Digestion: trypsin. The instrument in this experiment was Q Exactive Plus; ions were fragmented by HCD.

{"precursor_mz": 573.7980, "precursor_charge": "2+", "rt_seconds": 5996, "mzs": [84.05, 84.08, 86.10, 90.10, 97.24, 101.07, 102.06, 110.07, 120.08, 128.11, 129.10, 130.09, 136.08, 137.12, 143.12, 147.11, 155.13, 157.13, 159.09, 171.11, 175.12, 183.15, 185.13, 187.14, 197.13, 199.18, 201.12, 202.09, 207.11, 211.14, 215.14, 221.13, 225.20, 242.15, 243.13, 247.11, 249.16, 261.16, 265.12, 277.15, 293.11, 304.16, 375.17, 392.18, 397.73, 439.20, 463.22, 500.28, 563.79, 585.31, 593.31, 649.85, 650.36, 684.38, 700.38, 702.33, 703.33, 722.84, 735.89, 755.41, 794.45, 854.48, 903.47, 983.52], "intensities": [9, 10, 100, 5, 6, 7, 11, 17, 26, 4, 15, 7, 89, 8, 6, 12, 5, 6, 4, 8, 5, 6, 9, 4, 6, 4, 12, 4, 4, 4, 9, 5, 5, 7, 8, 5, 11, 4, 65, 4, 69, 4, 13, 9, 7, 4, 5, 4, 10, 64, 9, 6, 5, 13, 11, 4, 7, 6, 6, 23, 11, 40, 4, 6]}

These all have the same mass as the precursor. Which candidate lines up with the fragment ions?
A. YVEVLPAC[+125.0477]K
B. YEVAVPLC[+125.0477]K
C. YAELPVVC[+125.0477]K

B.

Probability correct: 99%
Annotation: imm. E-H2O (84.05) | imm. K-NH3 (84.08) | imm. L/I (86.10) | imm. E (102.06) | y1-H2O (129.10) | y1-NH3 (130.09) | imm. Y (136.08) | int(VA-CO) (143.12) | y1 (147.11) | int(VA) (171.11) | int(PL-CO) (183.15) | int(VP) (197.13) | int(PL) (211.14) | a2 (265.12) | b2 (293.11) | y2 (375.17) | b3 (392.18) | int(PLC[+125.0477]) (439.20) | b4 (463.22) | y4 (585.31) | y5 (684.38) | y6 (755.41) | y7 (854.48) | y8 (983.52)